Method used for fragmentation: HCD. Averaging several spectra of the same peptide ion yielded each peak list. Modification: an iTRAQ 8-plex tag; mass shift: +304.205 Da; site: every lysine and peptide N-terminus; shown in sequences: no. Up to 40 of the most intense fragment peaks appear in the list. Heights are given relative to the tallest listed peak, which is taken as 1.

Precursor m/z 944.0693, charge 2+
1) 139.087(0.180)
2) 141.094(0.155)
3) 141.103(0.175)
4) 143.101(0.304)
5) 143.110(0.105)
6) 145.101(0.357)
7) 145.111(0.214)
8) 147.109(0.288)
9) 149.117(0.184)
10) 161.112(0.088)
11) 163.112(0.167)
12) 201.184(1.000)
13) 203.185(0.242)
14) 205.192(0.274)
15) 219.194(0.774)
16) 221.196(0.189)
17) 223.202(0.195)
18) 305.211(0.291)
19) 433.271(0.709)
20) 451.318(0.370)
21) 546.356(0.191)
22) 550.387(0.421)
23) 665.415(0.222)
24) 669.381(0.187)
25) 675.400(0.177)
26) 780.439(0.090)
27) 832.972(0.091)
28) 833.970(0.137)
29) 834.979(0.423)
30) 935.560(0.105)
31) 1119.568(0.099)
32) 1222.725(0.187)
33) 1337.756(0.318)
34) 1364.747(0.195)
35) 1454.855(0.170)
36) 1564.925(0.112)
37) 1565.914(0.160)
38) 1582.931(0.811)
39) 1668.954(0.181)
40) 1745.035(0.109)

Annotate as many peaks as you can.
451.318 = y1 +K; 550.387 = y2 +V; 665.415 = y3 +D; 780.439 = y4 +D; 1454.855 = y7 +LEK; 433.271 = b1 +Q; 546.356 = b2 +L; 675.400 = b3 +E; 1222.725 = b5 +KD; 1337.756 = b6 +D; 669.381 = b6++; 935.560 = parent-NH3++; 305.211 = whole tag

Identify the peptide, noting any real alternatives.
QLEKDDVK (0.99)

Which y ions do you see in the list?
y1, y2, y3, y4 and y7.

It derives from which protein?
DNA-directed RNA polymerase subunit beta (rpoB, P0A8V2), residues 276 to 283.

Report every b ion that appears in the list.
b1, b2, b3, b5 and b6.